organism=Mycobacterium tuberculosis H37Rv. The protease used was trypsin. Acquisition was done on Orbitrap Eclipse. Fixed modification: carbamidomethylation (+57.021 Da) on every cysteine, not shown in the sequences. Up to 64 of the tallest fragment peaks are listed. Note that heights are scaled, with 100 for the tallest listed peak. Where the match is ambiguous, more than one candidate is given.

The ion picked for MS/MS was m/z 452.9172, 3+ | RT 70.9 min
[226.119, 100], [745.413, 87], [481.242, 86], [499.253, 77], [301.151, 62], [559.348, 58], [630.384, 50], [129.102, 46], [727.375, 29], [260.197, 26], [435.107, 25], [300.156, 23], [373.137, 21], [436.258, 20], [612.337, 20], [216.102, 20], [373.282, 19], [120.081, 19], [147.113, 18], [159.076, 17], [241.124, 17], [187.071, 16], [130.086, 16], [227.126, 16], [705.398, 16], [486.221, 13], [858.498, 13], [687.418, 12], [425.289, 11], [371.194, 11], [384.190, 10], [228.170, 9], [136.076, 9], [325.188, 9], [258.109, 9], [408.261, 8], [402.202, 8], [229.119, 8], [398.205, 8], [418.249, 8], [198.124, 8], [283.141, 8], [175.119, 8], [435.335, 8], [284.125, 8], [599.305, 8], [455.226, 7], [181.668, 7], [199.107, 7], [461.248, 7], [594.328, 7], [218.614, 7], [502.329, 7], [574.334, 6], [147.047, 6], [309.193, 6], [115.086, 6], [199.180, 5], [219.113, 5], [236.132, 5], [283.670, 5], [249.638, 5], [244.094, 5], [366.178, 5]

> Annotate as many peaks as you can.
[(147.113, "y(1) +K"), (260.197, "y(2) +L"), (373.282, "y(3) +L"), (502.329, "y(4) +E"), (559.348, "y(5) +G"), (630.384, "y(6) +A"), (745.413, "y(7) +D"), (858.498, "y(8) +L"), (301.151, "b(3) +KGD"), (398.205, "b(4) +P"), (499.253, "b(5) +T"), (612.337, "b(6) +L"), (129.102, "y(1)-H2O"), (130.086, "y(1)-NH3"), (283.141, "b(3)-H2O"), (284.125, "b(3)-NH3"), (481.242, "b(5)-H2O"), (241.124, "b(5)-H2O++"), (594.328, "b(6)-H2O"), (159.076, "int DA-CO"), (187.071, "int DA"), (199.107, "int PT"), (229.119, "int LD"), (244.094, "int DAG"), (258.109, "int AGE"), (300.156, "int LDA"), (371.194, "int AGEL"), (373.137, "int DAGE")]

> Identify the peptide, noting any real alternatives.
{"KGDPTLDAGELLK": 0.99}